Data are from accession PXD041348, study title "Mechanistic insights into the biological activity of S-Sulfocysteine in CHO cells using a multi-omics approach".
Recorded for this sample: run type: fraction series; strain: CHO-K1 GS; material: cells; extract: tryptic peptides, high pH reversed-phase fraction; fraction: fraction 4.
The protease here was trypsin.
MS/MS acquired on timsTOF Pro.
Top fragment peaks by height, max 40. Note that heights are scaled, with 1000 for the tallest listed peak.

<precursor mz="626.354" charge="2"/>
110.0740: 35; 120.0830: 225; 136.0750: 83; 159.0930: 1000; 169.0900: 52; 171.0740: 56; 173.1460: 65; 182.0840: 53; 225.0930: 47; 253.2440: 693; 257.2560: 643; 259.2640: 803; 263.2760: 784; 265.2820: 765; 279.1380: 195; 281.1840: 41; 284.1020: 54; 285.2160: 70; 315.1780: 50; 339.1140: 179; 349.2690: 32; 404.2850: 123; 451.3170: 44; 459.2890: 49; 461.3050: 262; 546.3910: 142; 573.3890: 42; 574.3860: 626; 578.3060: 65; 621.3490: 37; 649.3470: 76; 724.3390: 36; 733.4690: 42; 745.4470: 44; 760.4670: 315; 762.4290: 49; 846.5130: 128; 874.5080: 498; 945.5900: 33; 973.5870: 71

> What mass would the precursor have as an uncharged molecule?
A neutral mass of 1250.693 Da follows from (m/z − 1.00728) × 2.

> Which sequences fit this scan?
(tmtpro)-VGIWNVPY
Reliability: confident

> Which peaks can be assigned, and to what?
182.0840: y1 | 279.1380: y2 | 404.2850: b1 | 461.3050: b2 | 574.3860: b3 | 760.4670: b4 | 874.5080: b5 | 973.5870: b6 | 546.3910: a3 | 846.5130: a5 | 945.5900: a6 | 136.0750: Y immonium | 159.0930: W immonium

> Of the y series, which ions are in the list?
y1 and y2.

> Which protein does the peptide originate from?
Procollagen-lysine,2-oxoglutarate 5-dioxygenase 2 (Plod2, A0A8C2N5H0), residues 458 to 465; the same sequence is also encoded elsewhere (other genes: 2).

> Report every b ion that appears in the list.
b1, b2, b3, b4, b5 and b6.

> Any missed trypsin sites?
Zero missed sites.